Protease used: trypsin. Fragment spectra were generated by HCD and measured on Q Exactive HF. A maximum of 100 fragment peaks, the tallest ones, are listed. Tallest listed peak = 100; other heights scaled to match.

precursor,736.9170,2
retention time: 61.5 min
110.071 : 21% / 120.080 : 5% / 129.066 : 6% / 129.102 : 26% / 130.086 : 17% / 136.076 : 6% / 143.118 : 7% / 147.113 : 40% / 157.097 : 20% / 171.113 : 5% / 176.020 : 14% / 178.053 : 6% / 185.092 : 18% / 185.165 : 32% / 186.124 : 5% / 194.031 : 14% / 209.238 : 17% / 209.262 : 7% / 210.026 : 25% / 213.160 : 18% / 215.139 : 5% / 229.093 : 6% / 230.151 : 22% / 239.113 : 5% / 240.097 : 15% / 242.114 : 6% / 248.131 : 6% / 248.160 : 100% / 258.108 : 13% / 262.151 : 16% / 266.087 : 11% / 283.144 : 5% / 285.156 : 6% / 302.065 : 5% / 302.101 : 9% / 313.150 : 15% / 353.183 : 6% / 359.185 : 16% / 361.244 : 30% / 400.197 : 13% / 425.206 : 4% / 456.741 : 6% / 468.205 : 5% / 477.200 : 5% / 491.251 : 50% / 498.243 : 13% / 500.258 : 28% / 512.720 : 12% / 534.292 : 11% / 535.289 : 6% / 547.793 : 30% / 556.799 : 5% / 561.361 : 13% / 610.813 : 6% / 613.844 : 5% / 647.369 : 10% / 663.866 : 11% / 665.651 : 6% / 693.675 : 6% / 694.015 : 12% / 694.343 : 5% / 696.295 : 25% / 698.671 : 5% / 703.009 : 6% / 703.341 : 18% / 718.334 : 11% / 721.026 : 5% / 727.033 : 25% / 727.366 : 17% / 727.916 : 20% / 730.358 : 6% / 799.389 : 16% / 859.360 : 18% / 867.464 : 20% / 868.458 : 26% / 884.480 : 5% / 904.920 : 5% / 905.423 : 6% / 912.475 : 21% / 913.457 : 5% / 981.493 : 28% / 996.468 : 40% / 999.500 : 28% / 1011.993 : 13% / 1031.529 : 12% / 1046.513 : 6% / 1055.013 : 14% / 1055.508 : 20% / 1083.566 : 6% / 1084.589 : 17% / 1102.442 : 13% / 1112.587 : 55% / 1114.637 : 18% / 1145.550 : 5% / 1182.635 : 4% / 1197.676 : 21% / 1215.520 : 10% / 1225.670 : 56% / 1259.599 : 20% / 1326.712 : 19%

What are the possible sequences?
1. MARPTGNAISIITK, almost certain, 99%

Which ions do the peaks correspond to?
{"147.113": "y1", "248.160": "y2", "361.244": "y3", "561.361": "y5", "1114.637": "y11", "359.185": "b3", "799.389": "b8", "400.197": "b8 2+", "912.475": "b9", "456.741": "b9 2+", "999.500": "b10", "500.258": "b10 2+", "1112.587": "b11", "556.799": "b11 2+", "1225.670": "b12", "1326.712": "b13", "663.866": "b13 2+", "129.102": "y1-H2O", "130.086": "y1-NH3", "230.151": "y2-H2O", "981.493": "b10-H2O", "491.251": "b10-H2O 2+", "547.793": "b11-H2O 2+", "884.480": "a9", "1084.589": "a11", "1197.676": "a12", "727.916": "precursor-H2O 2+", "215.139": "internal IT"}
Looks chimeric with: EQLDQYGDFDSR/2 at m/z 736.82, with b2 258.108, y2 262.151, y6 696.295, y7 859.360, y9 1102.442, y10 1215.520